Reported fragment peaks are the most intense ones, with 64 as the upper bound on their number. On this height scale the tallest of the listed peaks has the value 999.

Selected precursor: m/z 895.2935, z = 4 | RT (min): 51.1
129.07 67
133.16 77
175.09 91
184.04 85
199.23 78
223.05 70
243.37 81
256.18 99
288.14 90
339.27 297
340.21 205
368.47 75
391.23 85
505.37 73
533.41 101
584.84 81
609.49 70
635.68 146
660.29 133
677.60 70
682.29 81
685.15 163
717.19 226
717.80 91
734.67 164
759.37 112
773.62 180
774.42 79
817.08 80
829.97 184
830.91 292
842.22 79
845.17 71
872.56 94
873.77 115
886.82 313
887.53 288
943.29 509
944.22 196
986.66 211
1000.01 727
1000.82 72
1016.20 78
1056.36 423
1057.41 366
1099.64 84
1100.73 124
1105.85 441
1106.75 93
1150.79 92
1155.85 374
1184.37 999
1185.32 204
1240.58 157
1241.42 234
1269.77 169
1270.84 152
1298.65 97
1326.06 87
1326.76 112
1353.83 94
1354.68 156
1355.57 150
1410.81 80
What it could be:
1. YGVVLGAVIGGILGVVLLLLLLFYLIRYCWLR (prob. 98%)
Modified residues: none; Chemical formula: C178H285N39O36S; Error: +1.6 ppm; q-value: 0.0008; Taxon: Mus musculus; Neutral mass: 3577.145 Da; Residues the ladder does not order: Y1-A7, L13-G14, F23-L25, I26-W30
Interpreted peaks: [(175.09, "y(1)"), (288.14, "y(2)"), (391.23, "a(4)"), (505.37, "y(7)^2"), (660.29, "b(7)"), (685.15, "b(15)^2"), (717.19, "y(10)^2"), (734.67, "b(16)^2"), (759.37, "b(8)"), (773.62, "y(11)^2"), (829.97, "y(12)^2"), (872.56, "b(9)"), (886.82, "y(13)^2"), (943.29, "y(14)^2"), (986.66, "b(11)"), (1000.01, "y(15)^2"), (1056.36, "y(16)^2"), (1099.64, "b(12)"), (1105.85, "y(17)^2"), (1240.58, "y(20)^2"), (1269.77, "b(14)"), (1270.84, "b(14) 13C"), (1353.83, "y(23)^2"), (1410.81, "y(24)^2 or b(27)-H2O^2")]

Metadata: The specimen is from Mus musculus. Recorded for this sample: strain: C57BL/6J; material: sciatic nerve myelin fraction (pooled nerves); extract: myelin isolated by sucrose gradient ultracentrifugation. Digestion enzyme: trypsin. Setup: Orbitrap Fusion Lumos, HCD. Low-resolution MS/MS; allow 0.5 m/z on fragment masses.